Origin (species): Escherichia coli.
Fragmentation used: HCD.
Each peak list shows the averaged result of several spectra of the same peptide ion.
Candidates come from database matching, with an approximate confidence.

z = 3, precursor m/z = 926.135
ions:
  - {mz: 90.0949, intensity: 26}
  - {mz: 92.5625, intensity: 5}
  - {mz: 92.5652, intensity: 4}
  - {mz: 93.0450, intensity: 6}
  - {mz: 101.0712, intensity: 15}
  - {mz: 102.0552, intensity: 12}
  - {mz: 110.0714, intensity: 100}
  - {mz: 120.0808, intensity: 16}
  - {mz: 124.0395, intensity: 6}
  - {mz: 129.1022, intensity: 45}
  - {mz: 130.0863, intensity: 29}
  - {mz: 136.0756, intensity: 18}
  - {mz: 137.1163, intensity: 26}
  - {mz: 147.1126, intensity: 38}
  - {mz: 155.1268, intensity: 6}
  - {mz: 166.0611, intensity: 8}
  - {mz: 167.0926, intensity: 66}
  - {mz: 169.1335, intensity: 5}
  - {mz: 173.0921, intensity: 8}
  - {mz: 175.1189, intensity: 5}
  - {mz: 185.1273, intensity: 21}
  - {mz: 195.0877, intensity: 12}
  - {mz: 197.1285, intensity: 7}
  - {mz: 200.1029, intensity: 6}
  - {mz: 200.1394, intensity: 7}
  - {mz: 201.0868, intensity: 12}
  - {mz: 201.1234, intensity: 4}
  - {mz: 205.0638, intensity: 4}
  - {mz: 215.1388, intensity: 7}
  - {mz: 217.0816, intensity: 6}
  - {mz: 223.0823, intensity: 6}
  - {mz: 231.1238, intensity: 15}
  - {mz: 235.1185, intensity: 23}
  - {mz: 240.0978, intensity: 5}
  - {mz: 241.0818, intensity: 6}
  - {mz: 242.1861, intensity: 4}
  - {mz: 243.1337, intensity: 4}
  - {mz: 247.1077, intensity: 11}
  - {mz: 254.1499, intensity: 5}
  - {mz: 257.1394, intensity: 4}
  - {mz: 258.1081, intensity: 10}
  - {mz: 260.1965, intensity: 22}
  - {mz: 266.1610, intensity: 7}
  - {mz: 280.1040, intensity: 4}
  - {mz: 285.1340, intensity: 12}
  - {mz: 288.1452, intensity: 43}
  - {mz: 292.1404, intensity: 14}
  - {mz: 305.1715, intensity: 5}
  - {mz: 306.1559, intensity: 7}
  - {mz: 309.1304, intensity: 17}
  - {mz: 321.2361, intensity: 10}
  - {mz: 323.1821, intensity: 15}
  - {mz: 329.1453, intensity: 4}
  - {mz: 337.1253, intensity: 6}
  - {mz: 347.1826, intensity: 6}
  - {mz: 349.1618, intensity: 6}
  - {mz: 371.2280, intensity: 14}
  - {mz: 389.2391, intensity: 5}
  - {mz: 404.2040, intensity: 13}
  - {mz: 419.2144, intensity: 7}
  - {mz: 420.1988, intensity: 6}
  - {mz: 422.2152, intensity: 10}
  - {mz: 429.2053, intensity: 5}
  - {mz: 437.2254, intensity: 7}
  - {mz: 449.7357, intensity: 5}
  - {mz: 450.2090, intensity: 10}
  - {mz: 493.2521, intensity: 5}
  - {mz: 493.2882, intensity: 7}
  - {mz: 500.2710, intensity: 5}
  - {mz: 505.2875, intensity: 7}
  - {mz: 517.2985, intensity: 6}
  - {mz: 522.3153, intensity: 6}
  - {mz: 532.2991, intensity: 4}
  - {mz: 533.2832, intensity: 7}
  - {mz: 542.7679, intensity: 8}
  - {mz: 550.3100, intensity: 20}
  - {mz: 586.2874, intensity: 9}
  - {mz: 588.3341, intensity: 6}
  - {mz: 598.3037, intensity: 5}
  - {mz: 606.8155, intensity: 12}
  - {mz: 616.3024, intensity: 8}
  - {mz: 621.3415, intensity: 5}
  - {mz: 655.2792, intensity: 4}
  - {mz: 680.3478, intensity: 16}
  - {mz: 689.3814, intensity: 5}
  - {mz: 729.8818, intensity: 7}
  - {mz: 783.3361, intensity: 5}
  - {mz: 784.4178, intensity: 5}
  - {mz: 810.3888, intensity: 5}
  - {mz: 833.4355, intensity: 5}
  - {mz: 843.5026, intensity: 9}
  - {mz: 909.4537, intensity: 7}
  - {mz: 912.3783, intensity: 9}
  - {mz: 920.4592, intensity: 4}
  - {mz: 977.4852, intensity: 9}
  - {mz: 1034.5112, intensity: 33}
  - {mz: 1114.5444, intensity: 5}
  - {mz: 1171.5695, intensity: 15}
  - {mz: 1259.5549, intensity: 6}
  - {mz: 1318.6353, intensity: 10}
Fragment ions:
mz,ion
101.07,immonium Q
102.06,immonium E
110.07,immonium H
120.08,immonium F
129.10,y1-18
130.09,y1-17
147.11,y1
242.19,y2-18
260.20,y2
305.17,b2-18
306.16,b2-17
323.18,b2
329.15,int. AQE
349.16,int. PHN
371.23,y3-18
389.24,y3
419.21,b3-18
420.20,b3-17
422.22,int. H(cam)NL
429.21,int. NSLN
437.23,b3
449.74,b7(2+)
493.25,b8(2+)
500.27,y4-17
517.30,y4
522.32,a4
532.30,b4-18
533.28,b4-17
550.31,b4
586.29,y12(2+)
588.33,y5
598.30,b10-17(2+)
606.82,b10(2+)
680.35,b11(2+)
689.38,y6
729.88,b12(2+)
784.42,b6
833.44,y8
920.46,y9
977.49,y10
1034.51,y11
1171.57,y12
1318.64,y13
ID: KH(cam)NLPHNSLNFVFHGGSGSTAQEIK (75%) / (cam)-KHNLPHNSLNFVFHGGSGSTAQEIK (15%)